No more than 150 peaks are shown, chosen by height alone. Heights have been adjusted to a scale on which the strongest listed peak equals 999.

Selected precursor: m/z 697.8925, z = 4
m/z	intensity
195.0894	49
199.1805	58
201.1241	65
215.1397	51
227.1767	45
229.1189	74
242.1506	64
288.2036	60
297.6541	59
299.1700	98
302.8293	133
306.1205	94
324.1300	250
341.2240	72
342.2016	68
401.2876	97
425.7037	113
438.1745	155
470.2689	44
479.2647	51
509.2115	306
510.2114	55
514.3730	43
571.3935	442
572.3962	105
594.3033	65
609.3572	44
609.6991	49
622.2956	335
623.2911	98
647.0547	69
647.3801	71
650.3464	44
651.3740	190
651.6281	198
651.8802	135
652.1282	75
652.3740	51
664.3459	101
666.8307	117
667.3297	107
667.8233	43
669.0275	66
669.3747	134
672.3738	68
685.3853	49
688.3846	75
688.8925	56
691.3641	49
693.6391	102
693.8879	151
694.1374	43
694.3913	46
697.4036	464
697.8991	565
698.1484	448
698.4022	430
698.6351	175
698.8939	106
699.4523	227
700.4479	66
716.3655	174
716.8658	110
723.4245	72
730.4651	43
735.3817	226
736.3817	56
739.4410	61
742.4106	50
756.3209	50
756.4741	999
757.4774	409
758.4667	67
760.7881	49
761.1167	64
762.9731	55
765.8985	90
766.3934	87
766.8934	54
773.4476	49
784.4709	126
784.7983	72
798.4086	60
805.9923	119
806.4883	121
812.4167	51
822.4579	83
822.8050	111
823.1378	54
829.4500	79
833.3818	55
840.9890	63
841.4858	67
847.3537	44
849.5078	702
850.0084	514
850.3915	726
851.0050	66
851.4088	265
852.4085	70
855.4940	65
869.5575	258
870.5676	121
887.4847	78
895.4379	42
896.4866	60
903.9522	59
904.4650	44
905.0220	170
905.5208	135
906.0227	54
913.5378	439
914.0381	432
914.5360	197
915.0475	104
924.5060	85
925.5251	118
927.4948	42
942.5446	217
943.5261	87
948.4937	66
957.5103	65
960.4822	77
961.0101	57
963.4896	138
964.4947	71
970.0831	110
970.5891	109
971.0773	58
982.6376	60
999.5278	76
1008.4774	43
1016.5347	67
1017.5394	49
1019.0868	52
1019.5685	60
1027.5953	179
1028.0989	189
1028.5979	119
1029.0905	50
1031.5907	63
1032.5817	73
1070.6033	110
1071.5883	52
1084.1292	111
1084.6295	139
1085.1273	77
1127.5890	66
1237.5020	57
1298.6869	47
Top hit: DAHNALLDIQSSGRAKELLGQGLLLR [0.99]
Monoisotopic mass: 2787.5355 Da
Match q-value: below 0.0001
Protein's organism: Mus musculus
Order not shown by the fragments: D1-A2, S12-E17, G20-Q21, L25-R26
Explained peaks:
m/z 199.1805: internal LL-28
m/z 201.1241: internal LD-28
m/z 227.1767: internal LL
m/z 229.1189: internal LD
m/z 242.1506: internal IQ
m/z 288.2036: y2
m/z 299.1700: internal NAL
m/z 306.1205: b3-18
m/z 324.1300: b3
m/z 342.2016: internal LLD
m/z 401.2876: y3
m/z 425.7037: b8^2+
m/z 438.1745: b4
m/z 509.2115: b5
m/z 510.2114: b5 13C
m/z 514.3730: y4
m/z 571.3935: y5
m/z 572.3962: y5 13C
m/z 594.3033: a6
m/z 609.3572: y17^3+
m/z 622.2956: b6
m/z 647.0547: y18^3+
m/z 651.3740: y24^4+
m/z 651.6281: y24^4+ 13C
m/z 651.8802: y24^4+ 13C2
m/z 652.1282: y24^4+ 13C3
m/z 685.3853: y19^3+
m/z 693.6391: precursor-17^4+
m/z 693.8879: precursor-17^4+ 13C
m/z 694.1374: precursor-17^4+ 13C2
m/z 694.3913: precursor-17^4+ 13C3
m/z 735.3817: b7
m/z 736.3817: b7 13C
m/z 739.4410: y7-17
m/z 756.4741: y7
m/z 757.4774: y7 13C
m/z 760.7881: y21^3+
m/z 761.1167: y21^3+ 13C
m/z 784.4709: y22^3+
m/z 784.7983: y22^3+ 13C
m/z 805.9923: y15^2+
m/z 806.4883: y15^2+ 13C
m/z 833.3818: b8-17
m/z 840.9890: y16-17^2+
m/z 841.4858: y16-17^2+ 13C
m/z 849.5078: y16^2+
m/z 850.0084: y16^2+ 13C
m/z 869.5575: y8
m/z 870.5676: y8 13C
m/z 895.4379: b17-17^2+
m/z 903.9522: b17^2+
m/z 905.0220: y17-17^2+
m/z 905.5208: y17-17^2+ 13C
m/z 906.0227: y17-17^2+ 13C2
m/z 913.5378: y17^2+
m/z 914.0381: y17^2+ 13C
m/z 914.5360: y17^2+ 13C2
m/z 963.4896: b9
m/z 964.4947: b9 13C
m/z 970.0831: y18^2+
m/z 970.5891: y18^2+ 13C
m/z 982.6376: y9
m/z 1019.0868: y19-17^2+
m/z 1027.5953: y19^2+
m/z 1028.0989: y19^2+ 13C
m/z 1028.5979: y19^2+ 13C2
m/z 1029.0905: y19^2+ 13C3
m/z 1084.1292: y20^2+
m/z 1084.6295: y20^2+ 13C
m/z 1085.1273: y20^2+ 13C2

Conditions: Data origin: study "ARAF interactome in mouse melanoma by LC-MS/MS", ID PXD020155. Sample origin: Mus musculus. The sample: strain: NRAS-mutated mouse melanoma cells; material: cultured melanoma cells; medium: HAM F-12 with 10% fetal bovine serum; extract: anti-ARAF immunoprecipitation, on-bead tryptic digest. The protein sample was treated with trypsin for digestion. Spectra from Q Exactive HF-X, fragmentation method HCD.